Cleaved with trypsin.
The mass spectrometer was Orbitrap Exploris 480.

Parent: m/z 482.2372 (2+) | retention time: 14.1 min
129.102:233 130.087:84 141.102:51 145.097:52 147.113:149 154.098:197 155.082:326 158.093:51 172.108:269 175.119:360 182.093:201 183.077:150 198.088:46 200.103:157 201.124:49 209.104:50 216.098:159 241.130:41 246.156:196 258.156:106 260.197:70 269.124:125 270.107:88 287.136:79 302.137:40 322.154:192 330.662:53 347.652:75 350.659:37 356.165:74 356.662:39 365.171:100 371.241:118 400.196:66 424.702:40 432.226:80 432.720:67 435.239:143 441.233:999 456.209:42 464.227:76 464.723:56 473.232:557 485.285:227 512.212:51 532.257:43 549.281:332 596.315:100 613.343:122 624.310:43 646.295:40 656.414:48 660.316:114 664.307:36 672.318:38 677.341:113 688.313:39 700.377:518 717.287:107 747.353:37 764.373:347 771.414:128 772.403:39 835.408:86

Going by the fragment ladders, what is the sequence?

The 2+ precursor ion, m/z 482.2372, has neutral mass 962.460 Da.

The y ladder begins at 19.018 (water plus a proton) and is read from the C-terminus:
y1 175.119: +156.101 = R
y2 322.154: +147.035 = M(+15.99)
y3 435.239: +113.085 = L/I
y4 549.281: +114.042 = N
y5 677.341: +128.060 = Q
y6 764.373: +87.032 = S
y7 835.408: +71.035 = A
Last y -> MH+ (whole peptide): 128.06 = Q

We read the b series from the N-terminus, starting from a proton (1.007):
b2 200.103: +199.096 = perhaps A + Q (order unknown)
b3 287.136: +87.033 = S

Spectrum assigned to QASQNLM(ox)R (calc. 962.460 Da). The masses do not tell L from I, so that choice is not read from the ladders.

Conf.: 99%
Peak annotations: 158.093: y_1-17 | 172.108: a_2 | 175.119: y_1 | 182.093: b_2-18 | 183.077: b_2-17 | 198.088: internal SQ-18 | 200.103: b_2 | 216.098: internal SQ | 258.156: y_2-64 | 269.124: b_3-18 | 270.107: b_3-17 | 287.136: b_3 | 322.154: y_2 | 330.662: y_5-17(2+) | 371.241: y_3-64 | 435.239: y_3 | 473.232: precursor-18(2+) | 485.285: y_4-64 | 512.212: b_5-17 | 532.257: y_4-17 | 549.281: y_4 | 613.343: y_5-64 | 624.310: b_6-18 | 660.316: y_5-17 | 677.341: y_5 | 700.377: y_6-64 | 747.353: y_6-17 | 764.373: y_6 | 771.414: y_7-64 | 835.408: y_7